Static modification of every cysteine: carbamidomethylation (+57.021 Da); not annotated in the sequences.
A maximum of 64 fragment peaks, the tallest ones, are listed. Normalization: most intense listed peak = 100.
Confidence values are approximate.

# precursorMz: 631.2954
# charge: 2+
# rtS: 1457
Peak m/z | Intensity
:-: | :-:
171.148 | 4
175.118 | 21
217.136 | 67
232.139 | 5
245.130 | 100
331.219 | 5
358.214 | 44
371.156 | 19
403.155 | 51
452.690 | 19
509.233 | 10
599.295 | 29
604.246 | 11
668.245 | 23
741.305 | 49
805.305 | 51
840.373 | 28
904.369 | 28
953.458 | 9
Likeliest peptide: MLIVHECM[+15.9949]GR, confident
Molecular formula: C51H88N16O15S3
Calculated monoisotopic mass: 1260.5777 Da
Precursor mass error: -1.2 ppm
Explained intensity: 98%
Cleavages seen: 6 of 9
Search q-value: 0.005
Residues whose order the peaks leave open: M1-L2, E6-M8
Marked peaks:
mz,ion
175.12,y1
232.14,y2
668.25,y5
805.31,y6
403.16,y6^2
904.37,y7
452.69,y7^2
509.23,y8^2
245.13,b2
358.21,b3
604.25,y5-CH4SO
741.31,y6-CH4SO
371.16,y6-CH4SO^2
840.37,y7-CH4SO
953.46,y8-CH4SO
217.14,a2
599.30,precursor-CH4SO^2

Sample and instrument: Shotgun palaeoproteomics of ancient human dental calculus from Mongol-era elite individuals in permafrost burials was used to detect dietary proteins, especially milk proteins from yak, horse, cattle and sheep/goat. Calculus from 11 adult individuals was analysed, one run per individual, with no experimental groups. Experimental condition: organism: Homo sapiens; material: dental calculus (archaeological); extract: SP3 protein extraction, trypsin digest. Digestion protease: trypsin.